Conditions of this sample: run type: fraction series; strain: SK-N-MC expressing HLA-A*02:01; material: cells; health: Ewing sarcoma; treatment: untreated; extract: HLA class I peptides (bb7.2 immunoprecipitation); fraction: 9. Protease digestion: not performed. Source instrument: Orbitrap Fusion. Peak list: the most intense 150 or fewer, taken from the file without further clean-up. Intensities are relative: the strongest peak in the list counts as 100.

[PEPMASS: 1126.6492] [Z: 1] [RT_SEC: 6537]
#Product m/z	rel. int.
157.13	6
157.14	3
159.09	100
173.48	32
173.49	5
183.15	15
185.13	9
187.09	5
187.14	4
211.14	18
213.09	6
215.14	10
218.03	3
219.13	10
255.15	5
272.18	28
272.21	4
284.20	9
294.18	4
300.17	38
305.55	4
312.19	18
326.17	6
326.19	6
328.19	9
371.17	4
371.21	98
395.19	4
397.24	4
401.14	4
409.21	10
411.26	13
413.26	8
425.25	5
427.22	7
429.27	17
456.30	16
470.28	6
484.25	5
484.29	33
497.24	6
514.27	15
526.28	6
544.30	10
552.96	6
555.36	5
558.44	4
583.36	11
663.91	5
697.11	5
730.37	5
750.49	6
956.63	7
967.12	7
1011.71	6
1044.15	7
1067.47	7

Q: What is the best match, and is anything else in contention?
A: ALWLVDPLTV, very high

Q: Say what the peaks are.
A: a2 (157.13) | imm(W) (159.09) | int(PL-CO) (183.15) | b2 (185.13) | int(LT-CO) (187.14) | int(PL) (211.14) | int(DP) (213.09) | int(LT) (215.14) | y2 (219.13) | int(LW-CO) (272.18) | int(PLT-H2O) (294.18) | int(LW) (300.17) | int(PLT) (312.19) | int(DPL) (326.17) | int(LVD) (328.19) | b3 (371.21) | y4-H2O (411.26) | int(LWL) (413.26) | int(DPLT) (427.22) | y4 (429.27) | a4 (456.30) | b4 (484.29) | int(WLVD) (514.27) | y5-H2O (526.28) | y5 (544.30) | a5 (555.36) | b5 (583.36)

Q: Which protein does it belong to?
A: Acetyl-coenzyme A transporter 1 (SLC33A1, O00400), residues 467 to 476.

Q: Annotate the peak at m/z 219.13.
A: m/z 219.13: y2, the last 2 residues (TV), charge 1+.